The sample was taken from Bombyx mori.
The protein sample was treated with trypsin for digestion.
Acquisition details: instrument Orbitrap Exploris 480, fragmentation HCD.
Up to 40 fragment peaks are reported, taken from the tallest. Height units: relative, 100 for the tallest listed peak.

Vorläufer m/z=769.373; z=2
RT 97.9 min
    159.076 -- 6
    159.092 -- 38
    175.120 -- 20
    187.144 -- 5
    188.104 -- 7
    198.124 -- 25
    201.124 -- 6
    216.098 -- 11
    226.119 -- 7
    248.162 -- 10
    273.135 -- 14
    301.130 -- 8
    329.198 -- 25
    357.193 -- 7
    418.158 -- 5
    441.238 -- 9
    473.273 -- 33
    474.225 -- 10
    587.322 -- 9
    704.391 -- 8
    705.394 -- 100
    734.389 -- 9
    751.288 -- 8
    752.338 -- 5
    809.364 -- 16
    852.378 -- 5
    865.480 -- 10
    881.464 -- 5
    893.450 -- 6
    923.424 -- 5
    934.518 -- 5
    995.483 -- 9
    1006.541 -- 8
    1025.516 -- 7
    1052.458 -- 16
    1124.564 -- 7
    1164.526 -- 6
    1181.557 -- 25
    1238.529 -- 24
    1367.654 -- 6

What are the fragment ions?
159.09 [immonium W], 248.16 [y2], 329.20 [a2], 357.19 [b2], 441.24 [y7²⁺], 473.27 [y4], 587.32 [y5], 734.39 [y6], 881.46 [y7], 995.48 [y8], 1124.56 [y9], 1164.53 [y10-NH3], 1181.56 [y10], 1367.65 [y11]

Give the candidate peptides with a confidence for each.
[Carbamidomethyl]-LWGENFFNPQTK
ID confidence: highly likely